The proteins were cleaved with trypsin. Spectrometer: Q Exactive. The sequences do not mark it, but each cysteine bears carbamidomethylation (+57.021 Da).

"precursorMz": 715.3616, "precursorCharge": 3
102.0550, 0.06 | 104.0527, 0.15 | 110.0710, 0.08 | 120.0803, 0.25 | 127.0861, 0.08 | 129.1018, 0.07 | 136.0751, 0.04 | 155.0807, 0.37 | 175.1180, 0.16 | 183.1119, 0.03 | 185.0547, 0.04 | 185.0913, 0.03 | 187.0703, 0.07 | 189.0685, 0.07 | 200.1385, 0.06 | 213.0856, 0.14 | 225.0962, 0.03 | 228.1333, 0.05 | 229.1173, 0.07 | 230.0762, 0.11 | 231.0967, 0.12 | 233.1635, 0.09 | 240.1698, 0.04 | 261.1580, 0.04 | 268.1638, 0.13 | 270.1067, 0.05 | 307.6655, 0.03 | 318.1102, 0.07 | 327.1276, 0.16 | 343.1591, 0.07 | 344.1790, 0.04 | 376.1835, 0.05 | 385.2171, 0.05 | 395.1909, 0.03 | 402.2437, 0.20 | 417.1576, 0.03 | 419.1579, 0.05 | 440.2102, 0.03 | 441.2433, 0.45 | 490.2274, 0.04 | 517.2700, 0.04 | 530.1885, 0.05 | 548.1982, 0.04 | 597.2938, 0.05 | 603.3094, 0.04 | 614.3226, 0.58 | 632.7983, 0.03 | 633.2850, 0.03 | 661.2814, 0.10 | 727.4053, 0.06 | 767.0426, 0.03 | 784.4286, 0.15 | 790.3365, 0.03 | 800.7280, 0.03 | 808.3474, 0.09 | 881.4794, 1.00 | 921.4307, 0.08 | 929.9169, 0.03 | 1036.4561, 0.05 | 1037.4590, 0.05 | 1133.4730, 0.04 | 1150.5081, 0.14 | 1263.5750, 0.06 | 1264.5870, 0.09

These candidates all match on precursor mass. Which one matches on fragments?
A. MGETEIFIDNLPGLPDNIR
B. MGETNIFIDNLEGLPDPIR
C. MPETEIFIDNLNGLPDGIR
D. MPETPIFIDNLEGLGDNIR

Result: A, MGETEIFIDNLPGLPDNIR. Looking at matched b and y ions, we get 19 for A, 4 for B, 2 for C and 3 for D.

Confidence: 99%
Explained peaks:
175.12: y1
402.24: y3
517.27: y4
614.32: y5
307.67: y5^2
727.41: y6
784.43: y7
881.48: y8
441.24: y8^2
189.07: b2
318.11: b3
419.16: b4
548.20: b5
661.28: b6
808.35: b7
921.43: b8
1036.46: b9
1150.51: b10
1263.58: b11
385.22: y3-NH3
597.29: y5-NH3
603.31: y11-H2O^2
530.19: b5-H2O
790.34: b7-H2O
1133.47: b10-NH3
633.29: a6
127.09: int(PG-CO)
155.08: int(PG)
185.09: int(PD-CO)
187.07: int(GE)
200.14: int(NL-CO)
213.09: int(PD)
228.13: int(NL)
229.12: int(ID)
230.08: int(DN)
231.10: int(ET)
233.16: int(IF-CO)
261.16: int(IF)
268.16: int(LPG)
327.13: int(PDN)
343.16: int(IDN)
344.18: int(TEI)
376.18: int(FID)
417.16: int(GETE)
440.21: int(DNLP)
490.23: int(FIDN)
102.06: immonium E
104.05: immonium M
120.08: immonium F
1037.46: b9+i
1264.59: b11+i